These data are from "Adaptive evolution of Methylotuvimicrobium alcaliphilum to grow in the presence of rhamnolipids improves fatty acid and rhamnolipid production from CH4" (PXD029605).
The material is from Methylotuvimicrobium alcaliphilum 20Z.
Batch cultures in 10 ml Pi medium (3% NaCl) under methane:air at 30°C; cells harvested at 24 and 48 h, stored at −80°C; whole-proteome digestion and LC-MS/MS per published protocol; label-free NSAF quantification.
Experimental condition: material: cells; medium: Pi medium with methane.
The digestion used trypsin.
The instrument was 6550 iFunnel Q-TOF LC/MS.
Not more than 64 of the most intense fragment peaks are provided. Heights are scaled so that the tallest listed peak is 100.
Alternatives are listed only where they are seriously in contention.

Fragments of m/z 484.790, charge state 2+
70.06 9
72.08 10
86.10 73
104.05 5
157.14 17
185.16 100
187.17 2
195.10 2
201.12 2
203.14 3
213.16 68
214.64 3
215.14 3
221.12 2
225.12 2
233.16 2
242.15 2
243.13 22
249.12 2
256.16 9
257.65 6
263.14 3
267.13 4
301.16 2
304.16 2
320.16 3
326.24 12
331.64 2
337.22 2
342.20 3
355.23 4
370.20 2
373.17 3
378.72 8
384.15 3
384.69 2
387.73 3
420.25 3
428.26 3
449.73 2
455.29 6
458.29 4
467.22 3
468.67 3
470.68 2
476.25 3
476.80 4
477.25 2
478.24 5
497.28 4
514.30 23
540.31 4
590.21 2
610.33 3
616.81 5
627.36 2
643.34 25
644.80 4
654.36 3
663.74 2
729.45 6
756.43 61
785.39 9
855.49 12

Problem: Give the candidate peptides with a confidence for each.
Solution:
- IVIEPLER (near certain, 99%)

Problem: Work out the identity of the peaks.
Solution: 304.16 y2; 514.30 y4; 257.65 y4²⁺; 643.34 y5; 756.43 y6; 378.72 y6²⁺; 855.49 y7; 428.26 y7²⁺; 213.16 b2; 326.24 b3; 455.29 b4; 497.28 y4-NH3; 370.20 y6-NH3²⁺; 215.14 IE-CO internal; 225.12 IE-H2O internal; 243.13 IE internal; 342.20 VIE internal; 70.06 Imm-P; 72.08 Imm-V; 86.10 Imm-L/I

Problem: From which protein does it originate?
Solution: DNA-directed RNA polymerase subunit alpha (rpoA, G4STJ4), residues 26 to 33.

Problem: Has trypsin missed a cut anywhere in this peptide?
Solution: Missed sites: 0.

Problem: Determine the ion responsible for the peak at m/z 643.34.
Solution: The ion y5 accounts for m/z 643.34: the last 5 residues (EPLER), charge 1+.